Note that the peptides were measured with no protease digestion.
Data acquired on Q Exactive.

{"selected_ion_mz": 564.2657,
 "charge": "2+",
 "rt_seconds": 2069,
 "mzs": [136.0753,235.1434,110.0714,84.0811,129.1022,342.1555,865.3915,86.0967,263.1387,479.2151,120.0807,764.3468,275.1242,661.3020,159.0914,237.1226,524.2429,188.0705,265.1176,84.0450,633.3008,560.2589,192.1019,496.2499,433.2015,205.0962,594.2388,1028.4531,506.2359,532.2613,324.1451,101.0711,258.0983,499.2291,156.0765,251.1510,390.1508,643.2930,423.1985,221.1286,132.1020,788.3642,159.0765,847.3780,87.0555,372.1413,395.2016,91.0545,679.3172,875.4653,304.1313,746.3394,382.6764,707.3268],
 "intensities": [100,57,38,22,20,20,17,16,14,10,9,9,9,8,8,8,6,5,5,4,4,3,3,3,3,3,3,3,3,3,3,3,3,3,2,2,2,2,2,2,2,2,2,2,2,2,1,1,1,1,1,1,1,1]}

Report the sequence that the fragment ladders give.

Precursor m/z = 564.2657, charge = 2+, neutral mass = 1126.517 Da.

y ladder (C-terminus first), start = water + proton (19.018):
y1 205.0962: +186.0784 = W
y2 342.1555: +137.0593 = H
y3 479.2151: +137.0596 = H
y4 594.2388: +115.0237 = D
y5 707.3268: +113.0880 = L/I
y6 764.3468: +57.0200 = G
y7 865.3915: +101.0447 = T
y8 1028.4531: +163.0616 = Y
Final y -> MH+: 99.07 = V

The peptide matched here is VYTGIDHHW; its mass is calculated as 1126.520 Da. The ladders do not distinguish L from I.

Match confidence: high
Explained peaks:
imm L/I	86.0967
imm H	110.0714
imm Y	136.0753
int TG	159.0765
imm W	159.0914
y1	205.0962
a2	235.1434
int YT-CO	237.1226
b2	263.1387
int YT	265.1176
int HH	275.1242
y2-H2O	324.1451
y2	342.1555
y6^2	382.6764
int DHH	390.1508
int GIDH	423.1985
y7^2	433.2015
y3	479.2151
y4	594.2388
y5	707.3268
y6-H2O	746.3394
y6	764.3468
y7-H2O	847.3780
y7	865.3915
y8	1028.4531